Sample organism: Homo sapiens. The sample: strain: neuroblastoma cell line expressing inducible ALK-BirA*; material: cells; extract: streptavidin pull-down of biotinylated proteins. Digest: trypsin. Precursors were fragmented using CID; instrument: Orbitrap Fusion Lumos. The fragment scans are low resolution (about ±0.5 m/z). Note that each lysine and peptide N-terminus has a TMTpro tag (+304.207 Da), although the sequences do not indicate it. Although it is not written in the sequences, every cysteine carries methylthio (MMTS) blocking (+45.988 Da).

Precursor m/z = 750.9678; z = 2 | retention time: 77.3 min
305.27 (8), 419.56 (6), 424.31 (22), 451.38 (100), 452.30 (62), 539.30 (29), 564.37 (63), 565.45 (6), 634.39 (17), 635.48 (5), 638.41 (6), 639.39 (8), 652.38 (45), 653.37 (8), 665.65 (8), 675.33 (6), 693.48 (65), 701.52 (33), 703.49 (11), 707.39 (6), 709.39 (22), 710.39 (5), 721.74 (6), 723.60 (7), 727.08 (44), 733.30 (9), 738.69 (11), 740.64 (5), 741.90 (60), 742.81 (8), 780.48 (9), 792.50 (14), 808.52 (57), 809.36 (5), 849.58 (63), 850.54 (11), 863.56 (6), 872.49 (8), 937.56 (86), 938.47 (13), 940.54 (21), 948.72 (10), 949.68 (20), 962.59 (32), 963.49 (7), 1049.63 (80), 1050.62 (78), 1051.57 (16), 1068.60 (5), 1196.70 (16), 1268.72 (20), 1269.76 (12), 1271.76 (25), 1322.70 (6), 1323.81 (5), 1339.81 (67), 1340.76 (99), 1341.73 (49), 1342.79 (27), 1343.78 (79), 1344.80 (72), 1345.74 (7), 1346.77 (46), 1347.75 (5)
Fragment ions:
m/z 451.38: y(1)
m/z 564.37: y(2)
m/z 693.48: y(3)
m/z 792.50: y(4)
m/z 849.58: y(5)
m/z 962.59: y(6)
m/z 1049.63: y(7)
m/z 539.30: b(2)
m/z 652.38: b(3)
m/z 709.39: b(4)
m/z 808.52: b(5)
m/z 937.56: b(6)
m/z 634.39: b(3)-H2O
m/z 424.31: a(1)
m/z 780.48: a(5)
m/z 741.90: precursor-H2O++
m/z 565.45: y(2) iso1
m/z 635.48: b(3)-H2O iso1
m/z 653.37: b(3) iso1
m/z 710.39: b(4) iso1
m/z 809.36: b(5) iso1
m/z 850.54: y(5) iso1
m/z 938.47: b(6) iso1
m/z 963.49: y(6) iso1
Call: FSLGVEIK
How sure: 99%
Mods: only the fixed ones
Chemical formula: C58[13C]14H119N11[15N]4O18
Monoisotopic mass: 1499.9209 Da
Intensity explained: 47%
Bonds covered: 7 of 7
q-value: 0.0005
Source protein: Golgin subfamily B member 1 (GOLGB1, Q14789)
Observed mass: 1499.921 Da